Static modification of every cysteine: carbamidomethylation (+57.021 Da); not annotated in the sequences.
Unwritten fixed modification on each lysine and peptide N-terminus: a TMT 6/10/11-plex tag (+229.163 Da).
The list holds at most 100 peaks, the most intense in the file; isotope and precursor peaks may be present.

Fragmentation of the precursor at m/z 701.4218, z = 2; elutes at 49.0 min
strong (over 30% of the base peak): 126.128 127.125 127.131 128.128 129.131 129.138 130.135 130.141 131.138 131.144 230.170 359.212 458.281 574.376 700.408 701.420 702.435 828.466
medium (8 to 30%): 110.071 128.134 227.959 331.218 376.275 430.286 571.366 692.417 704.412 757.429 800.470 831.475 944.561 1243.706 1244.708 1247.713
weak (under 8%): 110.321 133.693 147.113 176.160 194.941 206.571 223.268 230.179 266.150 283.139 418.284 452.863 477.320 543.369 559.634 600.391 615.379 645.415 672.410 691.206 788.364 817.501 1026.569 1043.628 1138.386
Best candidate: EVIEGAPTK (prob. 0.99)
Modified residues: only the fixed ones; Calculated monoisotopic mass: 1400.8281 Da; Intensity explained: 81%; Bond coverage: 7 of 8; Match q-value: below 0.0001; Protein match: Lissencephaly-1 homolog (Lis-1, Q7KNS3); Residues: 78-86; Taxon: Drosophila melanogaster; Observed mass: 1400.829 Da
Marked peaks: {"131.138": "tag reporter", "701.420": "p^2+", "129.131": "tag reporter", "230.170": "tag ion", "359.212": "b1", "574.376": "y3", "130.141": "tag reporter", "128.128": "tag reporter", "131.144": "tag reporter", "129.138": "tag reporter", "126.128": "tag reporter", "458.281": "b2", "127.131": "tag reporter", "130.135": "tag reporter", "127.125": "tag reporter", "828.466": "b6", "128.134": "tag reporter", "376.275": "y1", "757.429": "b5", "571.366": "b3", "831.475": "y6", "430.286": "a2", "331.218": "a1", "944.561": "y7", "800.470": "a6", "692.417": "p-18^2+", "1043.628": "y8", "1026.569": "b8", "645.415": "y4", "477.320": "y2", "543.369": "a3"}

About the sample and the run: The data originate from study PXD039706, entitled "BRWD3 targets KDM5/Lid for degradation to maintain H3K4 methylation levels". The sample comes from Drosophila melanogaster. Enzyme: trypsin. Acquisition: HCD on Orbitrap Fusion.